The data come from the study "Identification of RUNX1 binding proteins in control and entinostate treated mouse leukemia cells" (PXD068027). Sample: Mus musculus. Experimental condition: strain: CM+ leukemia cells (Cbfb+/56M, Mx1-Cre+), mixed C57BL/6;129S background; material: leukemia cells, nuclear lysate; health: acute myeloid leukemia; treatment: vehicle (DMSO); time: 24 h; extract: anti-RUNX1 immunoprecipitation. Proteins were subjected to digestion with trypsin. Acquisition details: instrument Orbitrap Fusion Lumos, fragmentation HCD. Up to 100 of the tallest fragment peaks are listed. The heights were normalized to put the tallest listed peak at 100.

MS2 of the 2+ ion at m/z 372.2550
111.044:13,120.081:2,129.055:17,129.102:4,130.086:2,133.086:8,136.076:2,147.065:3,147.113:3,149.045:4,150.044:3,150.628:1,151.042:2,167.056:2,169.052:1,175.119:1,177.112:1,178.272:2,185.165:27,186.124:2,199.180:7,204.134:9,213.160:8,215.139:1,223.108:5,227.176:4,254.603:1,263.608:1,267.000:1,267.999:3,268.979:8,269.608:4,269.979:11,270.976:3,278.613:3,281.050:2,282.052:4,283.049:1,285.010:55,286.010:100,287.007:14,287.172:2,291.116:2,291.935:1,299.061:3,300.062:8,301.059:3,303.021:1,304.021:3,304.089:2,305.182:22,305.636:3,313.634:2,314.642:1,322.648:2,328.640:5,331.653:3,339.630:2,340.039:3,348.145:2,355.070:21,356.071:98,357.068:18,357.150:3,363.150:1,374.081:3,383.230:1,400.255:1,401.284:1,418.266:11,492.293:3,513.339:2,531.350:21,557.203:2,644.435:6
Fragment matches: {"147.113": "y1", "204.134": "y2", "305.182": "y3", "418.266": "y4", "531.350": "y5", "644.435": "y6", "213.160": "b2", "129.102": "y1-H2O", "130.086": "y1-NH3", "186.124": "y2-H2O", "287.172": "y3-H2O", "400.255": "y4-H2O", "513.339": "y5-H2O", "185.165": "a2"}
Candidates, best first:
1) VLLLTGK (0.99)
PTMs: none
Elemental formula: C35H66N8O9
Precursor mass error: +0.2 ppm
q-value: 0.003
Order taken from the database: none